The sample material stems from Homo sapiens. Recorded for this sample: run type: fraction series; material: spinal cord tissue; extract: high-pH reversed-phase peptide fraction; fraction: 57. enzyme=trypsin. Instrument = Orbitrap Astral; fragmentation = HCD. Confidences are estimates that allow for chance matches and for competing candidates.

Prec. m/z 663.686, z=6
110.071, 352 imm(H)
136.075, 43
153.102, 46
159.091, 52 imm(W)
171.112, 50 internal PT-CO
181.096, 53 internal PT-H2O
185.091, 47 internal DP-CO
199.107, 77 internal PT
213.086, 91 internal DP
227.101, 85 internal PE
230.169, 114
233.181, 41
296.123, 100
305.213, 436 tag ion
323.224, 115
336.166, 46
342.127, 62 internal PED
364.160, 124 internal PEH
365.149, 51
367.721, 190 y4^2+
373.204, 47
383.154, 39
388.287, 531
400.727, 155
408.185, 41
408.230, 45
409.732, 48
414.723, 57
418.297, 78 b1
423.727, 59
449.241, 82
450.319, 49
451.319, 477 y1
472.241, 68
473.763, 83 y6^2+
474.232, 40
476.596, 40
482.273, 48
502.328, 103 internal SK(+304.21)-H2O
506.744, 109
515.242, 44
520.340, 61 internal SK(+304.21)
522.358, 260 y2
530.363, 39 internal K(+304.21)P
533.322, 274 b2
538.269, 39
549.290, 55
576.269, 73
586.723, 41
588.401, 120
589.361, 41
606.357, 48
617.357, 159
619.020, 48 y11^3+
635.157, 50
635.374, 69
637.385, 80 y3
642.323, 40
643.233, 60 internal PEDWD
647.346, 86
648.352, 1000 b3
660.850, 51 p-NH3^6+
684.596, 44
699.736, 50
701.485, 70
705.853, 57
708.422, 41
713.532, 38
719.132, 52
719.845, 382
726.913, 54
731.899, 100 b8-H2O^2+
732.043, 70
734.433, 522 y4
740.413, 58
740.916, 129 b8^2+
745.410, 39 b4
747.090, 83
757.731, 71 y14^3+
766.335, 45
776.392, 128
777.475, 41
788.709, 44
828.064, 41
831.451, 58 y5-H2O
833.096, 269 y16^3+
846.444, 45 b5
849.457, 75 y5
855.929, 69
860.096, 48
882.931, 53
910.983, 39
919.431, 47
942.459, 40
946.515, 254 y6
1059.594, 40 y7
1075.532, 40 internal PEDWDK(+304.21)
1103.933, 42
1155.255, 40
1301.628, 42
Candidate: (+304.21)-IDDPTDSK(+304.21)PEDWDK(+304.21)PEHIPDPDAK(+304.21) 99%
Molecular formula: C152[13C]28H278N34[15N]8O57 | Theoretical neutral mass: 3976.0848 Da | Matched intensity: 56% | Protein match: Calreticulin (CALR, P27797) | Organism: Homo sapiens | Neutral mass: 3976.072 Da | Order not shown by the fragments: D6-K8, P9-E10, D11-D13, K14-H17